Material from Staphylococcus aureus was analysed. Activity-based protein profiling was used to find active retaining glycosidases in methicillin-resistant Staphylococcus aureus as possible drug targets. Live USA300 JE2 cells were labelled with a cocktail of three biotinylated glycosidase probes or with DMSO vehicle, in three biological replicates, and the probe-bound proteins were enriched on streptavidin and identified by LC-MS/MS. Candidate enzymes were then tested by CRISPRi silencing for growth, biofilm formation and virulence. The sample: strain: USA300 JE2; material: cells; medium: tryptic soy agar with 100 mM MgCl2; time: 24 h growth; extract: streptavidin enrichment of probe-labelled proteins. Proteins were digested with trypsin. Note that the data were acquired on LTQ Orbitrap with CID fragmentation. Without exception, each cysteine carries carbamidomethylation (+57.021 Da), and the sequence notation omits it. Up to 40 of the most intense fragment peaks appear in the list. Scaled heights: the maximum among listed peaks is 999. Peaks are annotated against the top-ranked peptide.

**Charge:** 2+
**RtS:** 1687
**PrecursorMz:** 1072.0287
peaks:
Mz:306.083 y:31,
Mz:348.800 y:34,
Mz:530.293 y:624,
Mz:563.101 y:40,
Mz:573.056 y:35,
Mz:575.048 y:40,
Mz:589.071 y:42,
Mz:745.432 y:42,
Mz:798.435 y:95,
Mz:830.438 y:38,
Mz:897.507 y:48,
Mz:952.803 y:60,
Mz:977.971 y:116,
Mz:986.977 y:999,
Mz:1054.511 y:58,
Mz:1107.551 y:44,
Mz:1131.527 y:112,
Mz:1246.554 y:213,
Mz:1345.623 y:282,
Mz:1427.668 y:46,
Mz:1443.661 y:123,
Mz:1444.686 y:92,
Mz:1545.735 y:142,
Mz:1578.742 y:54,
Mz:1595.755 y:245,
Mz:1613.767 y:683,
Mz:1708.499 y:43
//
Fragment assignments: 530.29 [y5], 798.44 [b9], 830.44 [y8], 897.51 [b10], 977.97 [y20-H2O(2+)], 986.98 [y20(2+)], 1131.53 [y11], 1246.55 [y12], 1345.62 [y13], 1427.67 [b15], 1444.69 [y14], 1545.74 [y15], 1595.76 [b17-H2O], 1613.77 [b17]
Interpretation: GIPGSSVTVVDDEGNSVPANTK
Chance of being right: 90%
Modified residues: none
Chemical formula: C89H147N25O36
Calculated monoisotopic mass: 2142.0441 Da
Cleavages seen: 9 of 21
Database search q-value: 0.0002